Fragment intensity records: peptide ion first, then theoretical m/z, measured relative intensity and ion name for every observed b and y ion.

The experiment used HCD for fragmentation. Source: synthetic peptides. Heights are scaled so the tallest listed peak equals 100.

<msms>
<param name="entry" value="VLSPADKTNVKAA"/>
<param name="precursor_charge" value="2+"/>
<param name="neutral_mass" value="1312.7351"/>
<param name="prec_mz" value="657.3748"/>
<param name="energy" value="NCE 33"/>
<mzs>161.092 213.160 289.187 300.192 388.255 423.738 459.256 463.751 502.298 507.783 551.299 577.332 583.309 603.346 607.841 612.851 731.441 812.451 846.468 917.505 926.494 1014.558 1025.563 1101.590 1214.674</mzs>
<intensities>10 100 28 38 4 2 4 14 4 91 79 2 3 7 12 14 12 3 10 12 13 53 12 45 3</intensities>
<annotation>"y2" "b2" "y3" "b3" "y4" "y8²⁺" "y9²⁺" "b9²⁺" "y5" "y10²⁺" "y11²⁺" "b11²⁺" "b6" "y6" "y12²⁺" "b12²⁺" "y7" "b8" "y8" "y9" "b9" "y10" "b10" "y11" "y12"</annotation>
</msms>

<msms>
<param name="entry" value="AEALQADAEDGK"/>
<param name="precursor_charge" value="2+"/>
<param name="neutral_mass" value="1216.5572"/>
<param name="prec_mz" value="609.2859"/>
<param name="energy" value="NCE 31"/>
<mzs>147.113 201.087 204.134 272.124 319.161 385.208 417.185 448.204 473.727 513.267 519.241 634.268 705.305 833.364 946.448 1017.485</mzs>
<intensities>3 89 18 100 20 12 5 11 5 3 27 32 91 69 36 44</intensities>
<annotation>"y1" "b2" "y2" "b3" "y3" "b4" "y8²⁺" "y4" "y9²⁺" "b5" "y5" "y6" "y7" "y8" "y9" "y10"</annotation>
</msms>

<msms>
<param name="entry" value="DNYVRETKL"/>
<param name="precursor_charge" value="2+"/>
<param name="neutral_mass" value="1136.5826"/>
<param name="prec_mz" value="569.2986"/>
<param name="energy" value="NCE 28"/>
<mzs>132.102 230.077 260.197 361.245 373.232 393.140 439.704 454.764 490.287 492.209 503.751 511.785 646.388 648.310 745.457 777.353 878.400 908.520 1006.495</mzs>
<intensities>15 100 34 29 1 37 2 30 3 5 24 81 35 12 56 42 98 46 25</intensities>
<annotation>"y1" "b2" "y2" "y3" "y6²⁺" "b3" "b7²⁺" "y7²⁺" "y4" "b4" "b8²⁺" "y8²⁺" "y5" "b5" "y6" "b6" "b7" "y7" "b8"</annotation>
</msms>

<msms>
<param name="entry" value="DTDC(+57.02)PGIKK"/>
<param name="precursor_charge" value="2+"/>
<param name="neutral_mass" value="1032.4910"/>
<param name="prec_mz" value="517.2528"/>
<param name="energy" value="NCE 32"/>
<mzs>147.113 217.082 275.208 351.702 409.215 459.739 492.139 542.366 702.397 817.424</mzs>
<intensities>67 61 37 40 31 51 33 98 69 100</intensities>
<annotation>"y1" "b2" "y2" "y6²⁺" "y7²⁺" "y8²⁺" "b4" "y5" "y6" "y7"</annotation>
</msms>

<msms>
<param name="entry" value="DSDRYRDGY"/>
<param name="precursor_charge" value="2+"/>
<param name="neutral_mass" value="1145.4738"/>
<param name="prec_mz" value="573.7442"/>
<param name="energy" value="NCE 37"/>
<mzs>182.081 203.066 239.103 318.093 397.183 415.201 454.696 472.715 474.194 483.207 510.231 516.231 637.258 673.294</mzs>
<intensities>30 17 14 2 41 62 56 6 13 15 24 100 6 47</intensities>
<annotation>"y1" "b2" "y2" "b3" "b6²⁺" "y6²⁺" "b7²⁺" "y7²⁺" "b4" "b8²⁺" "y4" "y8²⁺" "b5" "y5"</annotation>
</msms>

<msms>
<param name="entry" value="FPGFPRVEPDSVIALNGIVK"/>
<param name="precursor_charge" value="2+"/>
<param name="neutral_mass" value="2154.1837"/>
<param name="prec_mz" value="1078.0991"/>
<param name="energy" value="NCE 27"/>
<mzs>147.113 246.181 359.265 416.287 530.330 643.414 664.835 714.451 721.377 756.896 813.438 827.535 870.459 898.970 930.483 955.512 956.039 1005.046 1013.635 1142.563 1225.715 1328.663 1441.747 1512.785 1625.869 1910.017</mzs>
<intensities>16 49 11 37 34 23 15 32 27 35 13 14 21 100 35 47 94 30 56 61 32 30 29 34 37 20</intensities>
<annotation>"y1" "y2" "y3" "y4" "y5" "y6" "b12²⁺" "y7" "b13²⁺" "b14²⁺" "b15²⁺" "y8" "b16²⁺" "b17²⁺" "b8" "b18²⁺" "y18²⁺" "b19²⁺" "y10" "b10" "y12" "b12" "b13" "b14" "b15" "b18"</annotation>
</msms>

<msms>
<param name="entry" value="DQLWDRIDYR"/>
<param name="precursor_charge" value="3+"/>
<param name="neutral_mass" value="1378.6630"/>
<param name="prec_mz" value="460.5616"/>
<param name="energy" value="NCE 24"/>
<mzs>175.119 227.108 244.093 283.650 338.182 357.177 361.701 407.696 419.214 453.209 512.254 543.256 566.293 568.796 632.825 814.384 927.468</mzs>
<intensities>1 1 33 1 36 3 5 1 18 3 65 1 1 100 1 1 1</intensities>
<annotation>"y1" "y3²⁺" "b2" "y4²⁺" "y2" "b3" "y5²⁺" "b6²⁺" "y6²⁺" "y3" "y7²⁺" "b4" "y4" "y8²⁺" "y9²⁺" "b6" "b7"</annotation>
</msms>

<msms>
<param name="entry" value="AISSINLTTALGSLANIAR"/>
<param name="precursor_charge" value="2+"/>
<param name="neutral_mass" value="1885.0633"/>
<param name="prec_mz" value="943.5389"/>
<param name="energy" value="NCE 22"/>
<mzs>175.119 246.156 359.193 359.240 472.277 473.283 544.320 586.320 657.404 699.404 744.436 800.451 801.458 851.478 901.499 914.542 972.536 985.579 1085.620 1086.627 1142.642 1187.674 1229.674 1300.758 1413.795 1414.801</mzs>
<intensities>14 17 8 5 15 24 30 15 14 24 29 13 100 15 12 54 16 30 28 44 13 52 7 15 8 39</intensities>
<annotation>"y1" "y2" "b4" "y3" "b5" "y4" "y5" "b6" "y6" "b7" "y7" "b8" "y8" "y17²⁺" "b9" "y9" "b10" "y10" "b11" "y11" "b12" "y12" "b13" "y13" "b15" "y14"</annotation>
</msms>

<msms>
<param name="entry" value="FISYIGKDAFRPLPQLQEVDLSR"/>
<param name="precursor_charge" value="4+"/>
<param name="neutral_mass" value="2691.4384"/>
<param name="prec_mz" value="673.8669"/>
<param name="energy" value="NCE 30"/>
<mzs>175.119 261.160 262.151 295.169 348.192 375.235 423.719 480.261 490.262 503.614 511.255 578.651 589.330 590.328 592.817 616.345 624.339 649.848 690.376 698.375 702.046 718.373 754.917 811.436 846.432 867.472 924.014 959.516 988.044 1052.565</mzs>
<intensities>25 28 11 3 6 34 5 5 61 7 5 6 64 18 9 6 10 6 5 5 8 100 60 32 48 81 28 13 8 10</intensities>
<annotation>"y1" "b2" "y2" "y5²⁺" "b3" "y3" "y7²⁺" "y8²⁺" "y4" "b13³⁺" "b4" "b15³⁺" "y5" "y15³⁺" "y10²⁺" "b16³⁺" "b5" "b11²⁺" "y18³⁺" "b12²⁺" "b18³⁺" "y6" "b13²⁺" "y21³⁺" "y7" "b15²⁺" "b16²⁺" "y8" "b17²⁺" "b18²⁺"</annotation>
</msms>

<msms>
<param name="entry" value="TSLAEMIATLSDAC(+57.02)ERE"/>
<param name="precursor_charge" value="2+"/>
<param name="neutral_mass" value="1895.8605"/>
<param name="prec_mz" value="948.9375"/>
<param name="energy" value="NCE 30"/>
<mzs>189.087 302.171 304.162 373.208 502.251 593.235 633.291 664.272 746.375 779.299 866.331 979.415 1080.463 1151.500 1264.584 1395.624</mzs>
<intensities>10 13 7 15 14 6 18 33 6 19 67 30 65 100 40 17</intensities>
<annotation>"b2" "b3" "y2" "b4" "b5" "y4" "b6" "y5" "b7" "y6" "y7" "y8" "y9" "y10" "y11" "y12"</annotation>
</msms>